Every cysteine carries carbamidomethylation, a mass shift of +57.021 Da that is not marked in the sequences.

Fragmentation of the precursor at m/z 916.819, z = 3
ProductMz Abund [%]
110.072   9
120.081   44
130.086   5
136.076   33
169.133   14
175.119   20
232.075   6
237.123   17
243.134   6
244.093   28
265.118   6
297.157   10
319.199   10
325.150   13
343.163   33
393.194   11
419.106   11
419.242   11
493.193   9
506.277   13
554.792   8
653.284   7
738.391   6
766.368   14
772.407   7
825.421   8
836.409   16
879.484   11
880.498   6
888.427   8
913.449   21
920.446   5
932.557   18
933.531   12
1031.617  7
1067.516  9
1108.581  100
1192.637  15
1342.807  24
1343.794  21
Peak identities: {"175.119": "y1 +R", "419.242": "y3 +PF", "738.391": "y6 +GYV", "825.421": "y7 +S", "1108.581": "y10 +PVS", "554.792": "y10(2+)", "1067.516": "b10", "110.072": "immonium H", "120.081": "immonium F", "136.076": "immonium Y"}
Rank 1: TMHLGVAEVELSFLLPVSSGYVPFR (high, 90%)
Mods: none | Monoisotopic mass: 2747.4357 Da | Matched intensity: 39% | Bonds covered: 6 of 24 | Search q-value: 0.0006 | Protein match: Acetyl-CoA carboxylase, putative (Tb08.10K10.720, Q57YR7) | Protein positions: 1284-1308 | Protein's organism: Trypanosoma brucei | Order not shown by the fragments: T1-E10, L11-L15, P16-S18, G20-V22, P23-F24

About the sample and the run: The analysed material came from Trypanosoma brucei. Experimental condition: material: cells; time: bloodstream form. Protein cleavage by trypsin. Source instrument: Q Exactive. Fragment peaks have been charge-reduced to 1+ wherever their charge could be determined.